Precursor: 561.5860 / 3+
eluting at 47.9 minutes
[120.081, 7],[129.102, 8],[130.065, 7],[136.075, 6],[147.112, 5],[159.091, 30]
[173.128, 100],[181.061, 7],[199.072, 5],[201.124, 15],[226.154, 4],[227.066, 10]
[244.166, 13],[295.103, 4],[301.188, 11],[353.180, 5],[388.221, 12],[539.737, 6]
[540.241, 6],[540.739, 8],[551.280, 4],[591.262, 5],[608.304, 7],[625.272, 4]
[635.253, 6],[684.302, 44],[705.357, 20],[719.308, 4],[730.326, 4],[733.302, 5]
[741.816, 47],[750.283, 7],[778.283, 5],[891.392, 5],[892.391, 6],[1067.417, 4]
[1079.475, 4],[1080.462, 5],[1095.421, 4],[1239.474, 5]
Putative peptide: SLDWRC[Carbamidomethyl]C[Carbamidomethyl]PGYSGPK
Est. probability: 0.99
Mods: carbamidomethylation on C6 and carbamidomethylation on C7 | Theoretical neutral mass: 1681.7341 Da | Precursor error: +1.2 ppm | Cleavages seen: 10 of 13 | Organism: Homo sapiens | Cleavage: one end was not made by the enzyme | Residues the ladder does not order: S1-L2, R5-C7
Peak identities: 147.112: y1 +K, 244.166: y2 +P, 301.188: y3 +G, 388.221: y4 +S, 551.280: y5 +Y, 608.304: y6 +G, 705.357: y7 +P, 353.180: y7^2, 591.262: y10^2 +RC[Carbamidomethyl]C[Carbamidomethyl], 684.302: y11^2 +W, 741.816: y12^2 +D, 201.124: b2 +SL, 129.102: y1-H2O, 226.154: y2-H2O, 733.302: y12-NH3^2, 173.128: a2, 136.075: immonium Y, 159.091: immonium W

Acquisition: The sample analysed here came from Homo sapiens. The study compares the secreted proteome of human bone marrow mesenchymal stromal cells with that of leukocyte- and platelet-rich fibrin, an established growth-factor therapy, in the context of wound healing and regeneration. Conditioned media from three donors per group were analysed by label-free quantitative proteomics, with an additional pooled sample per group. Recorded for this sample: material: L-PRF conditioned medium; extract: conditioned medium, 3 kDa ultrafiltration. Protease used: trypsin. The fragmentation method was HCD, and the measurements were made on LTQ Orbitrap Elite.